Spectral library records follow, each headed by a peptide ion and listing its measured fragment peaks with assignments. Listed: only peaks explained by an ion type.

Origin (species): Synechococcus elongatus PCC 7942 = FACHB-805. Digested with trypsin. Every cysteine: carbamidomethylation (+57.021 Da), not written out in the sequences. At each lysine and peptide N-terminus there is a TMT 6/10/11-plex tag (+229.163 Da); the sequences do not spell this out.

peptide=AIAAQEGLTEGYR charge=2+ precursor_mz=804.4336
136.076/11 = imm. Y
158.092/14 = y1-NH3
175.119/48 = y1
230.170/100 = tag ion
273.212/23 = a1
301.207/61 = b1
378.177/8 = y3-NH3
386.297/15 = a2
395.204/31 = y3
414.291/39 = b2
485.329/27 = b3
556.366/19 = b4
684.425/14 = b5
795.397/18 = y7
870.487/15 = b7
983.573/8 = b8
1123.539/11 = y10
1194.576/22 = y11
1307.657/12 = y12
1308.663/17 = y12 13C
Est. probability: 99%